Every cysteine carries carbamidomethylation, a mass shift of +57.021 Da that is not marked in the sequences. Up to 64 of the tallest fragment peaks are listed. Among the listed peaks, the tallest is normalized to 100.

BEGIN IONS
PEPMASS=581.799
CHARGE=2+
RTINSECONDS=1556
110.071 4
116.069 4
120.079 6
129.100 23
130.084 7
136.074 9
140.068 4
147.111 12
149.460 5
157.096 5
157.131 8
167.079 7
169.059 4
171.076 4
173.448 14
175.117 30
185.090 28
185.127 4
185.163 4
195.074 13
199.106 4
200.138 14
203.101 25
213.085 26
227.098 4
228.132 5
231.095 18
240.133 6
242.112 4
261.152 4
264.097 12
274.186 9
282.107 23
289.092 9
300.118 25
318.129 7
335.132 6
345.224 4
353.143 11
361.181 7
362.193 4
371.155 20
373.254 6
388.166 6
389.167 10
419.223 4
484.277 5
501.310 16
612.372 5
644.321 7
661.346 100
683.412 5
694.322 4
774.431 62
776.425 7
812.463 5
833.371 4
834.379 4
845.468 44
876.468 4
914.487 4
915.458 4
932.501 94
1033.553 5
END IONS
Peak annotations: y1+ at 175.117, y2+ at 274.186, y3+ at 373.254, y4+ at 501.310, y5+ at 661.346, y6+ at 774.431, y7+ at 845.468, y8+ at 932.501, y9+ at 1033.553, b2+ at 231.095, b3+ at 318.129, b4+ at 389.167, y5-NH3+ at 644.321, y8-H2O+ at 914.487, y8-NH3+ at 915.458, b2-H2O+ at 213.085, b3-H2O+ at 300.118, b4-H2O+ at 371.155, a2+ at 203.101, internal AI at 185.127, internal QV-CO at 200.138, internal QV at 228.132, internal CQV at 388.166
Peptide candidates:
  [Acetyl]-STSAICQVVR (0.85)
Molecular formula: C47H83N15O17S
Calculated monoisotopic mass: 1161.5812 Da
Intensity explained: 64%
Bond coverage: 9 of 9
Protein's organism: Fusobacterium nucleatum
Neutral mass: 1161.583 Da

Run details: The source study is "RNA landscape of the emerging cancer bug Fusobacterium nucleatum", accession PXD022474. Species: Fusobacterium nucleatum subsp. nucleatum ATCC 23726. The sample: strain: ATCC 23726. The digesting enzyme was trypsin. The measurements used Orbitrap Fusion as the mass spectrometer and HCD for fragmentation.